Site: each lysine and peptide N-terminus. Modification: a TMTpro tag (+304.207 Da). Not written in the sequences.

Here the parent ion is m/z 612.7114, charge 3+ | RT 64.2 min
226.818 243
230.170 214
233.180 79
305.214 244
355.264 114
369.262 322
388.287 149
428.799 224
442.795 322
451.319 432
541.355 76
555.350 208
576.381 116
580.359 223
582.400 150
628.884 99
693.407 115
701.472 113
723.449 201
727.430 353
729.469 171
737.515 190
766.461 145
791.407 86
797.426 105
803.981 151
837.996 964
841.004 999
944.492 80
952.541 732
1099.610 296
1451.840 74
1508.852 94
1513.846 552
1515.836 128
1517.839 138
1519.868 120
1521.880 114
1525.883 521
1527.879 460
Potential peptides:
- KFPQFEK [99%]
Elemental formula: C69[13C]21H141N13[15N]6O20 | Precursor mass error: -0.2 ppm | Share of listed intensity explained: 35% | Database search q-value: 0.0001 | From protein: NolG efflux transporter (B9G79_10045, A0A1Z3N8S7)
Peaks accounted for: y5 at 952.541 | y1 at 451.319 | y3 at 727.430 | b1++ at 369.262 | b2++ at 442.795 | y6 at 1099.610 | whole tag at 305.214 | y2 at 580.359 | b4++ at 555.350 | b1 at 737.515 | b6++ at 693.407 | b5++ at 628.884

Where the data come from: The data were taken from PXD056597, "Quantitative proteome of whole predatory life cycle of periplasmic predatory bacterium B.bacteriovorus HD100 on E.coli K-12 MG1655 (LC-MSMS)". Organism(s): Bdellovibrio bacteriovorus HD100. Proteins were cut into peptides with trypsin. Analysis was carried out on Orbitrap Fusion Lumos.